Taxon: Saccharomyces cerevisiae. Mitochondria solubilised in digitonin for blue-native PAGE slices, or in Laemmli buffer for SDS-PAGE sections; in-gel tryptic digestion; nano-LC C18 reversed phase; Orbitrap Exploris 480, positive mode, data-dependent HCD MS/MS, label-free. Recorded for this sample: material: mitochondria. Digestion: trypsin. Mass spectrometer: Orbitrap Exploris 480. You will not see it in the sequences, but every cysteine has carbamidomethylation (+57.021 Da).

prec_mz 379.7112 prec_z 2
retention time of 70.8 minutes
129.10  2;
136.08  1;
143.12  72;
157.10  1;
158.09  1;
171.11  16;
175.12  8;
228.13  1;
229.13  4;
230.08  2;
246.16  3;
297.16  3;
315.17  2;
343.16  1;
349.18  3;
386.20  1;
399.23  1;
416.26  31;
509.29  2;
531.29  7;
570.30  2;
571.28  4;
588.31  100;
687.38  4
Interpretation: AVGDGIAR [near certain]
Mods: none | Formula: C31H55N11O11 | Bonds covered: 6 of 7 | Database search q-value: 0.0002 | From protein: ATP synthase subunit alpha, mitochondrial (ATP1, P07251) | Position in protein: 70-77 | Taxon: Saccharomyces cerevisiae | Neutral mass: 757.408 Da | Specificity: one end was not made by the enzyme | Residues whose order the peaks leave open: G5-I6
Explained peaks:
| m/z | ion |
|---|---|
| 129.10 | internal VG-CO |
| 143.12 | a2 |
| 157.10 | internal VG |
| 158.09 | y1-NH3 |
| 171.11 | b2 |
| 175.12 | y1 |
| 228.13 | b3 |
| 229.13 | y2-NH3 |
| 230.08 | internal GDG |
| 246.16 | y2 |
| 315.17 | a4 |
| 343.16 | b4 |
| 399.23 | y4-NH3 |
| 416.26 | y4 |
| 531.29 | y5 |
| 570.30 | y6-H2O |
| 571.28 | y6-NH3 |
| 588.31 | y6 |
| 687.38 | y7 |